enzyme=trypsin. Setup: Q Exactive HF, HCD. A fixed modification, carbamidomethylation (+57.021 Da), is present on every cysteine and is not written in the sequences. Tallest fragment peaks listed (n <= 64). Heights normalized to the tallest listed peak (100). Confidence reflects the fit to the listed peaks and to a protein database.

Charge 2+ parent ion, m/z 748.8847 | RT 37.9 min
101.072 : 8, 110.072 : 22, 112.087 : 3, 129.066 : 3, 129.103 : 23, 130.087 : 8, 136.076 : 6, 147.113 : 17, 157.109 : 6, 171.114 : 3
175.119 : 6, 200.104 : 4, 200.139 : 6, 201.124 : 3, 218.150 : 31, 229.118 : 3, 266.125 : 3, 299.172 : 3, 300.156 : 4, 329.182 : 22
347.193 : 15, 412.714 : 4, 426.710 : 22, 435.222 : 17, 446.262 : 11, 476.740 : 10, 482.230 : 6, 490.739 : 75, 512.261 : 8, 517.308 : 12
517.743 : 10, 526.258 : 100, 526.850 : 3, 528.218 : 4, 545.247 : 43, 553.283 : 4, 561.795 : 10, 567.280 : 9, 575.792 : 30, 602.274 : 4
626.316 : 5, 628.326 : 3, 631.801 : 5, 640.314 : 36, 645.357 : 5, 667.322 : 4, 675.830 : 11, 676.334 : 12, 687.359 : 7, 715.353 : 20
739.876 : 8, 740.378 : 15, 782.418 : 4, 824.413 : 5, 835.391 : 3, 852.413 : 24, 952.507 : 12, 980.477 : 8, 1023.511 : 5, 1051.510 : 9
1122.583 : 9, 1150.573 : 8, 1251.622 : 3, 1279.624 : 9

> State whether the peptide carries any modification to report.
No, nothing to report.

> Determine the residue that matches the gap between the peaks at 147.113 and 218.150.
The gap equals 71.037 and corresponds to alanine (A), which has a residue mass of 71.037.

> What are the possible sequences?
RWSDGLHQAVEAK, 99%

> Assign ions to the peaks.
Imm-Q 101.072; Imm-H 110.072; Imm-R-NH3 112.087; y(1)-H2O 129.103; y(1)-NH3 130.087; y(1) 147.113; internal GL 171.114; internal QA 200.104; y(2)-H2O 200.139; y(2)-NH3 201.124; y(2) 218.150; internal VE 229.118; internal HQ 266.125; internal QAV 299.172; internal AVE 300.156; y(3)-H2O 329.182; y(3) 347.193; b(7)++ 426.710; y(4) 446.262; b(8)-NH3++ 482.230; b(8)++ 490.739; b(9)-NH3++ 517.743; b(9)++ 526.258; b(4)-NH3 528.218; b(4) 545.247; b(10)-NH3++ 567.280; b(10)++ 575.792; b(5) 602.274; y(6)-NH3 628.326; b(11)-NH3++ 631.801; b(11)++ 640.314; y(6) 645.357; b(12)-NH3++ 667.322; b(12)++ 675.830; b(12)++ isotope 676.334; a(6) 687.359; b(6) 715.353; p-H2O++ 739.876; p-NH3++ 740.378; y(7) 782.418; a(7) 824.413; b(7)-NH3 835.391; b(7) 852.413; b(8) 980.477; a(9) 1023.511; b(9) 1051.510; a(10) 1122.583; b(10) 1150.573; a(11) 1251.622; b(11) 1279.624

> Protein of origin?
Protein translocase subunit SECA1, chloroplastic (SECA1, Q9SYI0), residues 403 to 415 (other genes whose proteins hold it: 4).